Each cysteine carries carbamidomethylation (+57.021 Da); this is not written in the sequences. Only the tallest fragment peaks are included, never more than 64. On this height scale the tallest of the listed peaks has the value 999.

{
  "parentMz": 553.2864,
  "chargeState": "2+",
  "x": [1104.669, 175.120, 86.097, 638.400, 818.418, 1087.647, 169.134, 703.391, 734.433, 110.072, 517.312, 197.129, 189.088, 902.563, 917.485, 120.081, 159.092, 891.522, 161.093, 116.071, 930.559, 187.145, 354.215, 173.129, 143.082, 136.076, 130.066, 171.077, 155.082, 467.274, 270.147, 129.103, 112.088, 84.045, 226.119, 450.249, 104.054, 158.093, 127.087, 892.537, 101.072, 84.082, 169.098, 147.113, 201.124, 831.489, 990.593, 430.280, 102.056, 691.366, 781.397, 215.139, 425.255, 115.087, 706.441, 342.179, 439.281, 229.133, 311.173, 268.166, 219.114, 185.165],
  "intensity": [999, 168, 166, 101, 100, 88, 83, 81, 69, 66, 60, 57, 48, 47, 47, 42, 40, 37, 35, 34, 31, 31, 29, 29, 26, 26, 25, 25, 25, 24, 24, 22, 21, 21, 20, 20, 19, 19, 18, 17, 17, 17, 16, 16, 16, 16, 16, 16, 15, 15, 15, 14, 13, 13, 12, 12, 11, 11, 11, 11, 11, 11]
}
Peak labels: y1 +R at 175.120; y4 +ALA at 430.280; y5 +S at 517.312; y6 +W at 703.391; y7 +D at 818.418; y8 +V at 917.485; b2 +ST at 189.088; y1-NH3 at 158.093; y2-NH3 at 229.133; b2-H2O at 171.077; b3-H2O at 270.147; a2 at 161.093; imm(L/I) at 86.097; imm(R-NH3) at 112.088; imm(W) at 159.092
Putative IDs:
1. STVDWSALAR 0.99
Monoisotopic mass: 1104.5564 Da
Mass error: +1.7 ppm
Explained intensity: 27%
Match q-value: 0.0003
Taxon: Streptomyces rimosus
Observed mass: 1104.558 Da
Order taken from the database: S1-T2, A7-A9

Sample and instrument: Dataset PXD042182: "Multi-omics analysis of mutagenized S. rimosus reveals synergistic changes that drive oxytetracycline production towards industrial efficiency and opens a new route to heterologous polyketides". The sample analysed here came from Streptomyces rimosus subsp. rimosus. Experimental condition: material: cells. The protein sample was treated with trypsin for digestion. Instrument | Q Exactive HF. These are deconvoluted peaks, so an ion of higher charge, the precursor included, can appear at its 1+ m/z.